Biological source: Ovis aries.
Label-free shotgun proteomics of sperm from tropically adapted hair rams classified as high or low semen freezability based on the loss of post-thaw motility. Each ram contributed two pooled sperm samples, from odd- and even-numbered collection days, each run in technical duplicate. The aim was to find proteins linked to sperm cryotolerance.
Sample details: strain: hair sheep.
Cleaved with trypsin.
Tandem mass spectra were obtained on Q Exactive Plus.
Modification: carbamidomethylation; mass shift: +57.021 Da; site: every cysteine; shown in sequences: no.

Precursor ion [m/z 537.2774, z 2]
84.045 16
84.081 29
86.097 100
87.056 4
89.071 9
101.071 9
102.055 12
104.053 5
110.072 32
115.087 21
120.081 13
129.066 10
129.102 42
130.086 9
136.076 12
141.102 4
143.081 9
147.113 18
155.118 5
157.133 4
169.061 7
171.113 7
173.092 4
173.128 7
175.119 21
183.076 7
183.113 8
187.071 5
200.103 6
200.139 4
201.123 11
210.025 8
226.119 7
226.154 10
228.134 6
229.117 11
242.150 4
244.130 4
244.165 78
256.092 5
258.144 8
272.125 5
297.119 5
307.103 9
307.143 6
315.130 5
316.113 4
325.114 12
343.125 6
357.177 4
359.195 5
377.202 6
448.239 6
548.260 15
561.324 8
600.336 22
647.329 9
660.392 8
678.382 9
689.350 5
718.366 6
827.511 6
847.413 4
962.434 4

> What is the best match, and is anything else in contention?
1. EGSSIGAIDPK, probability 0.99

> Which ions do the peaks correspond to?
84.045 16 immonium E-18
84.081 29 immonium K-17
86.097 100 immonium L/I
87.056 4 unassigned
89.071 9 unassigned
101.071 9 unassigned
102.055 12 a(1)
104.053 5 unassigned
110.072 32 unassigned
115.087 21 unassigned
120.081 13 unassigned
129.066 10 unassigned
129.102 42 y(1)-18
130.086 9 y(1)-17
136.076 12 unassigned
141.102 4 unassigned
143.081 9 unassigned
147.113 18 y(1)
155.118 5 unassigned
157.133 4 unassigned
169.061 7 b(2)-18
171.113 7 unassigned
173.092 4 unassigned
173.128 7 unassigned
175.119 21 unassigned
183.076 7 unassigned
183.113 8 unassigned
187.071 5 b(2)
200.103 6 unassigned
200.139 4 unassigned
201.123 11 unassigned
210.025 8 unassigned
226.119 7 unassigned
226.154 10 y(2)-18
228.134 6 unassigned
229.117 11 unassigned
242.150 4 internal-IGA
244.130 4 unassigned
244.165 78 y(2)
256.092 5 b(3)-18
258.144 8 internal-SIG
272.125 5 unassigned
297.119 5 unassigned
307.103 9 unassigned
307.143 6 unassigned
315.130 5 unassigned
316.113 4 unassigned
325.114 12 unassigned
343.125 6 b(4)-18
357.177 4 internal-GAID
359.195 5 y(3)
377.202 6 unassigned
448.239 6 unassigned
548.260 15 unassigned
561.324 8 unassigned
600.336 22 y(6)
647.329 9 unassigned
660.392 8 unassigned
678.382 9 unassigned
689.350 5 unassigned
718.366 6 unassigned
827.511 6 unassigned
847.413 4 unassigned
962.434 4 unassigned